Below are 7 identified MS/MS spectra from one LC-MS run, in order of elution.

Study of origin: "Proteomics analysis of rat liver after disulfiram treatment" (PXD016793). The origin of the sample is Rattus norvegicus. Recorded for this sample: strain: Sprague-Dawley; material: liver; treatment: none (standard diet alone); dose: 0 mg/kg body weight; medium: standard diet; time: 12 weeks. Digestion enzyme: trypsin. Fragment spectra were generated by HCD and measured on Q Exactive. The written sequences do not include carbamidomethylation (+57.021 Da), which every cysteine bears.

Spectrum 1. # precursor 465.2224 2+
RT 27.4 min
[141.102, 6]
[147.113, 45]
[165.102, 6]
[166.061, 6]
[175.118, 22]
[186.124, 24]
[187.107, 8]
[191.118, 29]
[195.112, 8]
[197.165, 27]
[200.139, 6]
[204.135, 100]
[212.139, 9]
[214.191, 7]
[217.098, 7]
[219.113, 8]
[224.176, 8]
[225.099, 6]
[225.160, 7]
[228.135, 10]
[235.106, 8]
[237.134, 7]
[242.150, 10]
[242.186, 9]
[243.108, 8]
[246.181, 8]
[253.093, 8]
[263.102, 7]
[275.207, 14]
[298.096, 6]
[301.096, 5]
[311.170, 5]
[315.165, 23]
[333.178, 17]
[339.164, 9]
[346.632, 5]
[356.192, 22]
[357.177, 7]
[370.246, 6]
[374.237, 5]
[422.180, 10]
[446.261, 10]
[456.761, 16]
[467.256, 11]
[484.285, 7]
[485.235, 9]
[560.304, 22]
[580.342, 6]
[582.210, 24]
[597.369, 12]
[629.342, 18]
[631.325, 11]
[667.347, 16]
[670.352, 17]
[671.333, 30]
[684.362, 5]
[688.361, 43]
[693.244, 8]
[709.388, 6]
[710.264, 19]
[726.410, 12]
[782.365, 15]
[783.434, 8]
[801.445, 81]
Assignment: FDYNDKK
Estimated confidence: fairly high
Other candidates: -
Error: +1.3 ppm
Backbone bonds with an ion: 4 of 6
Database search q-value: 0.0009
What each peak is:
147.113: y1+
235.106: a2+
263.102: b2+
275.207: y2+
667.347: y5+
782.365: y6+

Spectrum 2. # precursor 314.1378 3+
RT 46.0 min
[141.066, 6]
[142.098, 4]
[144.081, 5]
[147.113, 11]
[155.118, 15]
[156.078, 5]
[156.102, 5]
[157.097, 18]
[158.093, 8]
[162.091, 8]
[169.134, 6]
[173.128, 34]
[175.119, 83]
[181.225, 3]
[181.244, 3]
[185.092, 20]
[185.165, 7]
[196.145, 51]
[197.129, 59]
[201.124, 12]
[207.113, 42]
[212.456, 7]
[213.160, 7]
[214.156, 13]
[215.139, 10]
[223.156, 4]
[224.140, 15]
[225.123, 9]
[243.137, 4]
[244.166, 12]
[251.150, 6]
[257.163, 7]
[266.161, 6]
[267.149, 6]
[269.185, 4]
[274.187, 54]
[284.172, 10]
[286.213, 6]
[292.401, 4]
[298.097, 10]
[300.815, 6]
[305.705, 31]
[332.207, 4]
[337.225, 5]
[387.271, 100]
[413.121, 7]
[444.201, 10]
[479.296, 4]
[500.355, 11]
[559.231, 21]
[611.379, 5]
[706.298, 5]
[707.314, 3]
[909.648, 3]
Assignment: SFFDCHK
Estimated confidence: fairly high
Other candidates: -
Error: +0.7 ppm
Backbone bonds with an ion: 5 of 6
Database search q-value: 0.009
What each peak is:
147.113: y1+
207.113: a2+
266.161: y2-H2O+
267.149: y2-NH3+
284.172: y2+
444.201: y3+
559.231: y4+
706.298: y5+

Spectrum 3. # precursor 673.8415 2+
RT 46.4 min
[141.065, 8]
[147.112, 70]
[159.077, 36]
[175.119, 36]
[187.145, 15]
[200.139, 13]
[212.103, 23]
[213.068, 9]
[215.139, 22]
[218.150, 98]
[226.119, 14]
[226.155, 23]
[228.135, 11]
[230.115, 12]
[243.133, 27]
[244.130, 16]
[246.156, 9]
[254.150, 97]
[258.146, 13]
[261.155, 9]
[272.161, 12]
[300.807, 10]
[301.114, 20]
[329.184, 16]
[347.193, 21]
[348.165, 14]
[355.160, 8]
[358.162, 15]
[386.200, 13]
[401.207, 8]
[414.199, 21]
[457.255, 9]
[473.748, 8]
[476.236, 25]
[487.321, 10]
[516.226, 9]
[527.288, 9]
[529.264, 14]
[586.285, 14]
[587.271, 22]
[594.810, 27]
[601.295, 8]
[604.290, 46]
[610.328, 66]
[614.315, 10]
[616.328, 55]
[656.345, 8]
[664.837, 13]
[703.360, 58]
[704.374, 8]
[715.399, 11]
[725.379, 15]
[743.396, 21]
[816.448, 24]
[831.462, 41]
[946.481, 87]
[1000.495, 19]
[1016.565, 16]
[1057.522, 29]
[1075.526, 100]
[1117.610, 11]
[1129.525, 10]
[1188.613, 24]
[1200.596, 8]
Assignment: GTIEDKVQEEAK
Estimated confidence: high
Other candidates: -
Error: -3.0 ppm
Backbone bonds with an ion: 10 of 11
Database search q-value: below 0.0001
What each peak is:
141.065: b2-H2O+
147.112: y1+
159.077: b2+
187.145: internal TI-CO
200.139: y2-H2O+
215.139: internal TI
218.150: y2+
228.135: internal VQ
243.133: internal IE
244.130: internal DK
254.150: b3-H2O+
272.161: b3+
329.184: y3-H2O+
347.193: y3+
358.162: internal IED
401.207: b4+
473.748: y8++
476.236: y4+
516.226: b5+
529.264: y9-H2O++
586.285: y5-H2O+
587.271: y5-NH3+
594.810: y10++
604.290: y5+
664.837: prec-H2O++
703.360: y6+
725.379: b7-H2O+
743.396: b7+
831.462: y7+
946.481: y8+
1000.495: b9+
1057.522: y9-H2O+
1075.526: y9+
1129.525: b10+
1188.613: y10+
1200.596: b11+
Another precursor seems to contribute: ASATSLTVPKDEK, 2+, precursor 673.86. Ions: b3+ 230.115, y5+ 616.328, y6+ 715.399, y7+ 816.448, y9+ 1016.565, y10+ 1117.610

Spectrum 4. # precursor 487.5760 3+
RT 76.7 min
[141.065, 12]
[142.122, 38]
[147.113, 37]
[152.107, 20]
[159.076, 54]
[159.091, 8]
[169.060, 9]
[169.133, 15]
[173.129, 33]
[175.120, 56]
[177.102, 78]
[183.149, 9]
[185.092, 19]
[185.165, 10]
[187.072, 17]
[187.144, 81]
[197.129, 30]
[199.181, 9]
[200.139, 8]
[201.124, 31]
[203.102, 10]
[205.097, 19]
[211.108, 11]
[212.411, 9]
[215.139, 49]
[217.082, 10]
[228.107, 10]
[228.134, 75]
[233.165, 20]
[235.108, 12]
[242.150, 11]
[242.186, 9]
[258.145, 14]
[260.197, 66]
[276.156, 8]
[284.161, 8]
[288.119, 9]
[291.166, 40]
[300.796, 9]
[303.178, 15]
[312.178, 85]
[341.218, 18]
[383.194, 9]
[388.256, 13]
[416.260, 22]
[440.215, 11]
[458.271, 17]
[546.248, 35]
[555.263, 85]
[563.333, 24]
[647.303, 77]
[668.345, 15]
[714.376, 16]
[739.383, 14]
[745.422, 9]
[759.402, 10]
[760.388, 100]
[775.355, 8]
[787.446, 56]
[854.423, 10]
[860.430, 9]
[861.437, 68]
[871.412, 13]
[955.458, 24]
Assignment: GFTTVTDAIGADHR
Estimated confidence: high
Other candidates: -
Error: +0.4 ppm
Backbone bonds with an ion: 7 of 13
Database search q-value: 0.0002
What each peak is:
175.120: y1+
177.102: a2+
205.097: b2+
242.150: internal AIG
288.119: internal TDA
312.178: y2+
555.263: y5+
668.345: y6+
739.383: y7+
775.355: b8-H2O+
955.458: y9+

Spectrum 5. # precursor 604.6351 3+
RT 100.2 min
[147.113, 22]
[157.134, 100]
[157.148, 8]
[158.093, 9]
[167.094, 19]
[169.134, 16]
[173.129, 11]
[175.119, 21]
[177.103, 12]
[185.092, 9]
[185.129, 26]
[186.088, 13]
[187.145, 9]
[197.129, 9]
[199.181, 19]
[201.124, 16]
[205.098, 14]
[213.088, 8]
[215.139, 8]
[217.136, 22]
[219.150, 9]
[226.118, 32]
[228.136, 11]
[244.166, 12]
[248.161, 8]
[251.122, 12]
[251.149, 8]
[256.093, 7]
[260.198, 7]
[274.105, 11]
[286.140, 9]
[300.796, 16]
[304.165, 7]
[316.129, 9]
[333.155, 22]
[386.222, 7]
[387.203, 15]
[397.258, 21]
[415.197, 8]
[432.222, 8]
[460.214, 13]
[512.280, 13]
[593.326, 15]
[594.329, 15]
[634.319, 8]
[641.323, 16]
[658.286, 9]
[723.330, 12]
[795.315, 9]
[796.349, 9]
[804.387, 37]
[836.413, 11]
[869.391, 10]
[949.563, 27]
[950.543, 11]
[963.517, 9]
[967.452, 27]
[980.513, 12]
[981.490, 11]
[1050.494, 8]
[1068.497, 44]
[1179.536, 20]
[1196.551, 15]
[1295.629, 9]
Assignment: AIQGFVQTYYEDHLK
Estimated confidence: high
Other candidates: -
Error: -3.0 ppm
Backbone bonds with an ion: 11 of 14
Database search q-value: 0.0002
What each peak is:
147.113: y1+
157.134: a2+
185.129: b2+
260.198: y2+
304.165: internal GFV
333.155: internal QGF
397.258: y3+
432.222: internal QGFV
512.280: y4+
641.323: y5+
804.387: y6+
967.452: y7+
1050.494: y8-H2O+
1068.497: y8+
1179.536: y9-NH3+
1196.551: y9+
1295.629: y10+

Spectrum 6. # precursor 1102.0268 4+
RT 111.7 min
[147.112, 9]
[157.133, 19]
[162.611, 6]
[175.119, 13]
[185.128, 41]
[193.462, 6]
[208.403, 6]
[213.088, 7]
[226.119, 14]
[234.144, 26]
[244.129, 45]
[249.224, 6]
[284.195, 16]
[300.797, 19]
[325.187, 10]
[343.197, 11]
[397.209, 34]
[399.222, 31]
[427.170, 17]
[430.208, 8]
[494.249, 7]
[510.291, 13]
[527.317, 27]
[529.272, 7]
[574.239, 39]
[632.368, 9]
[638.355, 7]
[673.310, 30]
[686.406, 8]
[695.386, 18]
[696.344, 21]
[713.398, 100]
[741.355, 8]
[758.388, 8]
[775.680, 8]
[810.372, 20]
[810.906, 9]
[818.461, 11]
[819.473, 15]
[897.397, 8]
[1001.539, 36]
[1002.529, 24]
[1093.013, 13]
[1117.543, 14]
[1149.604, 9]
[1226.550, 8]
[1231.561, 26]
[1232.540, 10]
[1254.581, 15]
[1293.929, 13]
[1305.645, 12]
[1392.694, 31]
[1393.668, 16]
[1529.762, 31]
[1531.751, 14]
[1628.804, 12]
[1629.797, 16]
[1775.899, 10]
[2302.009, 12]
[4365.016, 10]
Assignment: ALVDKWPDFNTVVVRPQEQDM[Oxidation]ADDLDHHTNTYQIYSK
Estimated confidence: fairly high
Other candidates: -
Error: +0.5 ppm
Backbone bonds with an ion: 13 of 36
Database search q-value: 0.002
What each peak is:
147.112: y1+
157.133: a2+
185.128: b2+
234.144: y2+
284.195: b3+
343.197: internal VDK
397.209: y3+
399.222: b4+
430.208: internal DKW
510.291: y4+
527.317: b5+
529.272: internal VDKW
638.355: y5+
695.386: b6-H2O+
696.344: y11++
713.398: b6+
1117.543: y9+
1231.561: y31+++
1393.668: b24++

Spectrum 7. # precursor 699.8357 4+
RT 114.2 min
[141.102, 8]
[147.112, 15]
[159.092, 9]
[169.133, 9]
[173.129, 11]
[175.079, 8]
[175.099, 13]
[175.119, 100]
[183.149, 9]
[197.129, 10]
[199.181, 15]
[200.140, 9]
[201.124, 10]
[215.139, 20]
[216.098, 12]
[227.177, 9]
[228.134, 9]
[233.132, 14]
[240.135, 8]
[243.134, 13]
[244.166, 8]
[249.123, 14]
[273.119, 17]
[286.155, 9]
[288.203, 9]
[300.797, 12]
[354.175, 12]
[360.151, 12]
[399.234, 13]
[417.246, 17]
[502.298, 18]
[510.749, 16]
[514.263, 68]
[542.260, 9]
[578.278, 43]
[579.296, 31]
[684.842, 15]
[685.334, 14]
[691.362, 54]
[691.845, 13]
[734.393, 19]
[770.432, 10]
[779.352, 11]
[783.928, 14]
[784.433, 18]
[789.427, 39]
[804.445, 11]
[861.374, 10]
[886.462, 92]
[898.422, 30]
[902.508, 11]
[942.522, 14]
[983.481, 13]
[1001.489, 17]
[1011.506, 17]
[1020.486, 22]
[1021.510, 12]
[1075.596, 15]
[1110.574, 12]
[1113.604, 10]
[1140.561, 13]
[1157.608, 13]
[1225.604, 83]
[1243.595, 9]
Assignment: GSNTCELVFEDCKVPAANILSQESK
Estimated confidence: fairly high
Other candidates: -
Error: +1.1 ppm
Backbone bonds with an ion: 7 of 24
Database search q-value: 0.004
What each peak is:
147.112: y1+
360.151: b4+
578.278: y5+
691.362: y6+
804.445: y7+
861.374: b8+
1157.608: y11+